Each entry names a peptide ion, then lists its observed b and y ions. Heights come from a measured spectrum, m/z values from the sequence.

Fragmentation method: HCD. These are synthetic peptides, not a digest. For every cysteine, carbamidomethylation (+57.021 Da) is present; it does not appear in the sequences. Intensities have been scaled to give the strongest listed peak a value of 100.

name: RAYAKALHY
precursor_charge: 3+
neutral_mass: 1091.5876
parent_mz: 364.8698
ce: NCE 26
masses: [182.081, 228.146, 252.134, 295.674, 316.182, 319.140, 331.193, 351.700, 387.735, 391.209, 432.224, 456.264, 462.246, 503.261, 590.341, 631.356, 661.378, 702.393, 774.462]
heights: [34, 8, 5, 2, 5, 30, 9, 2, 16, 34, 10, 100, 52, 42, 9, 12, 3, 3, 5]
label: ["y1", "b2", "y4++", "b5++", "y5++", "y2", "b6++", "y6++", "b7++", "b3", "y3", "b8++", "b4", "y4", "b5", "y5", "b6", "y6", "b7"]

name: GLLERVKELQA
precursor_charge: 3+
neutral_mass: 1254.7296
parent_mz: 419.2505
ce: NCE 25
masses: [171.113, 218.114, 284.197, 422.256, 463.277, 486.777, 519.819, 543.319, 569.341, 583.848, 668.409]
heights: [17, 3, 2, 1, 2, 9, 8, 100, 2, 6, 2]
label: ["b2", "y2", "b3", "y7++", "b8++", "y8++", "b9++", "y9++", "b5", "b10++", "b6"]

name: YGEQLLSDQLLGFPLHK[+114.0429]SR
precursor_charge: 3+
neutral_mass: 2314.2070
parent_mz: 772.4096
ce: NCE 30
masses: [175.119, 221.092, 262.151, 321.178, 350.135, 377.720, 426.246, 478.193, 499.780, 504.289, 528.291, 584.833, 591.277, 641.348, 704.361, 705.404, 754.432, 762.918, 806.434, 851.485, 862.976, 906.420, 919.518, 983.547, 998.553, 1034.479, 1048.068, 1055.574, 1076.579, 1147.563, 1168.659, 1281.743, 1317.668, 1409.801, 1611.860]
heights: [5, 29, 11, 7, 27, 1, 30, 26, 8, 14, 16, 12, 19, 25, 10, 15, 9, 17, 79, 100, 87, 2, 44, 12, 16, 6, 3, 66, 15, 4, 26, 5, 1, 3, 1]
label: ["y1", "b2", "y2", "y4++", "b3", "y5++", "y6++", "b4", "y7++", "y3", "y8++", "y9++", "b5", "y4", "b6", "y11++", "y5", "y12++", "y13++", "y6", "y14++", "b8", "y15++", "y16++", "y7", "b9", "y17++", "y8", "y18++", "b10", "y9", "y10", "b12", "y11", "y13"]

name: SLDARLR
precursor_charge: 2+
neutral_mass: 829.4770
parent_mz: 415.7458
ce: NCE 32
masses: [175.119, 201.123, 258.174, 288.203, 315.688, 316.150, 372.230, 515.341, 543.289, 630.368, 656.373]
heights: [20, 11, 100, 5, 10, 3, 5, 2, 6, 8, 2]
label: ["y1", "b2", "y4++", "y2", "y5++", "b3", "y6++", "y4", "b5", "y5", "b6"]

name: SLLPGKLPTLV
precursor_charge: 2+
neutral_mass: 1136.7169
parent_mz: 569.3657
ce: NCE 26
masses: [118.086, 201.123, 231.170, 314.207, 403.760, 411.260, 412.766, 429.271, 469.308, 542.355, 709.461, 727.471, 806.513, 824.524, 907.561, 937.608, 1020.645]
heights: [2, 71, 3, 26, 2, 2, 75, 9, 24, 2, 2, 5, 2, 100, 3, 5, 1]
label: ["y1", "b2", "y2", "b3", "b8++", "b4", "y8++", "y4", "y9++", "y5", "b7", "y7", "b8", "y8", "b9", "y9", "b10"]